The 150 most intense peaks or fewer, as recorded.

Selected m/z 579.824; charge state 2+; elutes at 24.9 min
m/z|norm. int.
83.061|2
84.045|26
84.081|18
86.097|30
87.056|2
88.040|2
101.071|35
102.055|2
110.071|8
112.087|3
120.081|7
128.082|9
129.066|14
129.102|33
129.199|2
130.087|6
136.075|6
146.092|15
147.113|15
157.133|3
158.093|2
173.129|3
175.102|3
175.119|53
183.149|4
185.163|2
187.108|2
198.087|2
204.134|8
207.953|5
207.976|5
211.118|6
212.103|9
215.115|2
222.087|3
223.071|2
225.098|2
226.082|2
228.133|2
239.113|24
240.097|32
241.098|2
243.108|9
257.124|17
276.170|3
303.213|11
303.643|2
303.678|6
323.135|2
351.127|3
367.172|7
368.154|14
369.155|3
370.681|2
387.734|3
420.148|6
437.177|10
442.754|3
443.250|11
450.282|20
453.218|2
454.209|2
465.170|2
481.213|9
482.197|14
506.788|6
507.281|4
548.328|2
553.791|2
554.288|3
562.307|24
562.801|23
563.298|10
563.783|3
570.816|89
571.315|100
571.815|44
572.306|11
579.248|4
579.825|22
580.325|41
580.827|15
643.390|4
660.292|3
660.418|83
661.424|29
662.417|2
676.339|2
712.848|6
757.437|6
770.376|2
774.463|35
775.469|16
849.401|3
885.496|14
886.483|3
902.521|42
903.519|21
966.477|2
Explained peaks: immonium Q-17 at 84.045; immonium K-17 at 84.081; immonium L/I at 86.097; immonium N at 87.056; a1 at 101.071; immonium R-17 at 112.087; immonium F at 120.081; y1-17 at 158.093; y1 at 175.119; NP internal at 212.103; QN-28 internal at 215.115; b2-18 at 239.113; b2-17 at 240.097; b2-17 iso1 at 241.098; QN internal at 243.108; b2 at 257.124; FK internal at 276.170; y2 at 303.213; b3-18 at 367.172; b3-17 at 368.154; b3-17 iso1 at 369.155; y6^2 at 387.734; y7-17^2 at 443.250; y3 at 450.282; b4-18 at 481.213; b4-17 at 482.197; y8-17^2 at 507.281; p-18^2 at 570.816; p-18^2 iso1 at 571.315; p-18^2 iso2 at 571.815; p^2 at 579.825; y5-17 at 643.390; y5 at 660.418; y5 iso1 at 661.424; y6-17 at 757.437; y6 at 774.463; y6 iso1 at 775.469; y7-17 at 885.496; y7 at 902.521; y7 iso1 at 903.519
Proposed peptide: QQQNPLFKR
Chance of being right: 0.99
Modifications: none | Monoisotopic mass: 1157.6305 Da | Observed mass: 1157.633 Da | Residues the ladder does not order: P5-L6

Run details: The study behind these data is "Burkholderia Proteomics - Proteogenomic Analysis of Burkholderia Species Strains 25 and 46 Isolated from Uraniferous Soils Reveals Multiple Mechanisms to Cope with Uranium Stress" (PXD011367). The sample derives from Burkholderia sp. H5.7(2011). Two Burkholderia strains isolated from uranium-contaminated soil were grown in microcosms with or without uranyl nitrate to study how they cope with uranium stress. Cell proteomes from treated and untreated cultures at day 1, the time of maximum uranium depletion, were compared by label-free shotgun proteomics alongside genome sequencing. Sample details: strain: SRS-46; genome: SAMN08567954; material: cells; treatment: uranyl nitrate; dose: 1000 µM uranium; time: 1 day; medium: 4 M medium with 0.04% yeast extract. Protease: trypsin. These spectra were measured on Q Exactive.